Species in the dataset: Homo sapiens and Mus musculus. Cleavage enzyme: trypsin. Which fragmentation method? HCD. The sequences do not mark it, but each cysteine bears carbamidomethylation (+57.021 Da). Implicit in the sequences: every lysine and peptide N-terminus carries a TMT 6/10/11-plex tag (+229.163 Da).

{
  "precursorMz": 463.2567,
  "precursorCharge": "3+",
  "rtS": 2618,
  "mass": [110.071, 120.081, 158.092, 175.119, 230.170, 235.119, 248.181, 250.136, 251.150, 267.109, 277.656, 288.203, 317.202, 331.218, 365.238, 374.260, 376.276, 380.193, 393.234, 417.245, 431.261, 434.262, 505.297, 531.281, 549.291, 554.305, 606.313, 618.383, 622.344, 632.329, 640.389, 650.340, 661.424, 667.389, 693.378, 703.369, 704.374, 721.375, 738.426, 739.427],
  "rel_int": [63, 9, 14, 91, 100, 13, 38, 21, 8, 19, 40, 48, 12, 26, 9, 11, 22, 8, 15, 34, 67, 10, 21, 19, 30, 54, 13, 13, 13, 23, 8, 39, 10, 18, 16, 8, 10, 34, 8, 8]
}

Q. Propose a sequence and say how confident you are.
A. TMSTALHELR - 99%

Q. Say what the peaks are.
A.
mz,ion
110.071,imm H
158.092,y1-NH3
175.119,y1
230.170,whole tag
251.150,internal LH
267.109,internal HE
277.656,y4++
288.203,y2
331.218,b1
380.193,internal LHE
417.245,y3
434.262,a2
531.281,b3-H2O
549.291,b3
554.305,y4
622.344,a4
632.329,b4-H2O
650.340,b4
667.389,y5
693.378,a5
703.369,b5-H2O
721.375,b5
738.426,y6

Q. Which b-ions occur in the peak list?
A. b1, b3, b4 and b5.

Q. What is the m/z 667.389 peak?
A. You are looking at y5 at m/z 667.389, which corresponds to the last 5 residues (LHELR), charge 1+.